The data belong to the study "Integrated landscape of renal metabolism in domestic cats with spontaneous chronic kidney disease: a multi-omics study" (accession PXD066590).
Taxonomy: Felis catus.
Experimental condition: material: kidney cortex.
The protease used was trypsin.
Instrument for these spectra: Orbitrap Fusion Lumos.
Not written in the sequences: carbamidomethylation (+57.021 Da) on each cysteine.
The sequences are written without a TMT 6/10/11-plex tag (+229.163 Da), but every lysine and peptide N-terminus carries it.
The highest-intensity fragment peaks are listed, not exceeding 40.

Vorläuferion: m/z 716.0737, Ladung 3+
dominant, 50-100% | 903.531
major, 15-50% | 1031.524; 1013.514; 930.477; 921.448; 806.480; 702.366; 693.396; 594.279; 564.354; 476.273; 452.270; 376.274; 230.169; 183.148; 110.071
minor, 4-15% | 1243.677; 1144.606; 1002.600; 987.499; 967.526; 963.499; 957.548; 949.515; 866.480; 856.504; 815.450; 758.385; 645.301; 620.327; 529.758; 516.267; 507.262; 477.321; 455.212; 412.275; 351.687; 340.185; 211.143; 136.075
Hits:
1. M[+15.9949]VPELDTIVPLESTK - 99%
Modifications: oxidation on M1; Chemical formula: C90[13C]8H166N18[15N]2O30S; Theoretical neutral mass: 2145.2009 Da; Backbone bonds with an ion: 12 of 14; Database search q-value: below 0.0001; Protein: Propionyl-CoA carboxylase beta chain, mitochondrial (PCCB, A0ABI7ZH36); Protein positions: 390-404; Protein's organism: Felis catus; Precursor neutral mass: 2145.199 Da; Stretches of unproven order: M1-V2, P3-E4
Matched peaks:
903.531 y6
693.396 y4
702.366 b4
1031.524 b7
564.354 y3
476.273 b2
1013.514 b7-18
376.274 y1
183.148 int(PL-28)
930.477 b6
230.169 intact tag
452.270 y6^2+
806.480 y5
815.450 b5
477.321 y2
1144.606 b8
211.143 int(PL)
967.526 b7-64
1002.600 y7
866.480 b6-64
412.275 b2-64
1243.677 b9
455.212 int(PELD)
340.185 int(PEL)